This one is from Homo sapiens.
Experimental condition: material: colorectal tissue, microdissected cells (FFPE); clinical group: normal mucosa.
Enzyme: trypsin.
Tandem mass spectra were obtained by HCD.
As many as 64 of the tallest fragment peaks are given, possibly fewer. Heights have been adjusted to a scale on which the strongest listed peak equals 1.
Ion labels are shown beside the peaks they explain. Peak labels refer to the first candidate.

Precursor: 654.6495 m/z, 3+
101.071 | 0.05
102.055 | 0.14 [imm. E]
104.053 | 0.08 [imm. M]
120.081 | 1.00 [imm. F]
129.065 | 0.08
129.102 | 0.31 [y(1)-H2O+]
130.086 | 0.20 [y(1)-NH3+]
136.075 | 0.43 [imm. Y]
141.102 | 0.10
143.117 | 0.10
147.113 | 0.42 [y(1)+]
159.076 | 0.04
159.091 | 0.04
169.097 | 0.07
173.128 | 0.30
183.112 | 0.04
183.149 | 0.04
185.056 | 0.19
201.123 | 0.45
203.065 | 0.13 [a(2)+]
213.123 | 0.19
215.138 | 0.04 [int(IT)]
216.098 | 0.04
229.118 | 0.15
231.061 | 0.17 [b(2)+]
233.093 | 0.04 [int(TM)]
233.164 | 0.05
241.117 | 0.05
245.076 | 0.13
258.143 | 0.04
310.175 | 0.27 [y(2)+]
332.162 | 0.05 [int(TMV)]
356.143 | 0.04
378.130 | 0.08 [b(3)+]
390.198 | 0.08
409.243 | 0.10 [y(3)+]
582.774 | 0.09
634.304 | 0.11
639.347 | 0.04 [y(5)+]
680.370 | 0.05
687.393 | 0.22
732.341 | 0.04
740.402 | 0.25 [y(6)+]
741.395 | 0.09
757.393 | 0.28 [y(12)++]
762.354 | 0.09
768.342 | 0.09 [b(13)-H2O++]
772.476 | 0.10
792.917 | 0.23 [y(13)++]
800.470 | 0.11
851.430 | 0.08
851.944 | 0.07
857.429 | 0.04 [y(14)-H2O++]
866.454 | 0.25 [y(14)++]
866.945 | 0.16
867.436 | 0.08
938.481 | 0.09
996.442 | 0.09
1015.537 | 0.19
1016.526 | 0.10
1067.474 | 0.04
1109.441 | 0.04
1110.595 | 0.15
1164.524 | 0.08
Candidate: DDFANNREFITMVVYK
Est. probability: 0.99
Alternatives: none in contention
Matched intensity: 52%; Bonds covered: 8 of 15; Protein match: Calpain-7 (CAPN7, Q9Y6W3); Observed mass: 1960.927 Da; Order taken from the database: N5-I10, M12-V13